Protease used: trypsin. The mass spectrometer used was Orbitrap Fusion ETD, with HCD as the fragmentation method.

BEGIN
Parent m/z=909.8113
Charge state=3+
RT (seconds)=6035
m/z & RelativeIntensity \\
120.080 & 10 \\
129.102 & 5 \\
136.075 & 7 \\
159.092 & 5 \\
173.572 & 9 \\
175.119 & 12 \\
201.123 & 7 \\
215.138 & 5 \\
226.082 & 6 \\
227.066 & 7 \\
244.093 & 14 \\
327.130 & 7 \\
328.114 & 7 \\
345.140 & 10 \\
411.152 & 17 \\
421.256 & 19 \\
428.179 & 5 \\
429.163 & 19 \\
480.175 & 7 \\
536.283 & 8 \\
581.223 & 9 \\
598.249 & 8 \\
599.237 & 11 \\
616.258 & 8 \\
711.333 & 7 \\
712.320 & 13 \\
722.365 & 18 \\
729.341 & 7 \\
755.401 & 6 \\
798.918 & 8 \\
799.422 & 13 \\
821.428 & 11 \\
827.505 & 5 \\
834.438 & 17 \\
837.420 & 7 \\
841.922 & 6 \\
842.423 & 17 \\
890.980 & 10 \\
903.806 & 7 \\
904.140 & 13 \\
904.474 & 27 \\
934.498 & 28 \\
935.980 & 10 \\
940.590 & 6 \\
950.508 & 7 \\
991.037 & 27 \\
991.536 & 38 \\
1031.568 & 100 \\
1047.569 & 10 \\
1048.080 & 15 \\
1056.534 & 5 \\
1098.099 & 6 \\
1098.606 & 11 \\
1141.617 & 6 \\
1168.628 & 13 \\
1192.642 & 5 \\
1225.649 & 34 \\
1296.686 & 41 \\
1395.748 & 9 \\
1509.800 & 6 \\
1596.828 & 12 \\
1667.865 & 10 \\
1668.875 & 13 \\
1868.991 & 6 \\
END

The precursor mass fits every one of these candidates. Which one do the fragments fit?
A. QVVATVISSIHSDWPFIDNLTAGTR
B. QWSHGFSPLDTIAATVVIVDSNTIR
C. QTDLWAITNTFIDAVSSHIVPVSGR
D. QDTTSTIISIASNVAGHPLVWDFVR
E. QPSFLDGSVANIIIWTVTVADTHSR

D, peptide QDTTSTIISIASNVAGHPLVWDFVR. Matched b and y fragment ions: 1 for A, 1 for B, 3 for C, 23 for D and 1 for E.

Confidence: confident
Peak annotations: 1031.57 is y8, 1296.69 is y11, 991.54 is y18(2+) isotope, 1225.65 is y10, 904.47 is precursor-NH3(3+) isotope, 991.04 is y18(2+), 421.26 is y3, 429.16 is b4-NH3, 722.37 is y5, 842.42 is b8-H2O, 834.44 is y15(2+), 1048.08 is y19(2+) isotope, 244.09 is b2, 904.14 is precursor-NH3(3+), 1168.63 is y9, 1668.88 is y15 isotope, 799.42 is y14(2+) isotope, 1596.83 is y14, 175.12 is y1, 1098.61 is y20(2+) isotope, 821.43 is y6, 890.98 is y16(2+), 1667.87 is y15, 120.08 is imm. F, 1047.57 is y19(2+), 345.14 is b3, 1395.75 is y12, 798.92 is y14(2+), 616.26 is b6-H2O, 536.28 is y4, 227.07 is b2-NH3, 903.81 is precursor-H2O(3+), 201.12 is int. IS, 729.34 is b7-H2O, 328.11 is b3-NH3, 327.13 is b3-H2O, 755.40 is y13(2+), 1509.80 is y13, 226.08 is b2-H2O, 1141.62 is y21(2+), 1098.10 is y20(2+), 428.18 is b4-H2O, 159.09 is imm. W, 215.14 is int. TI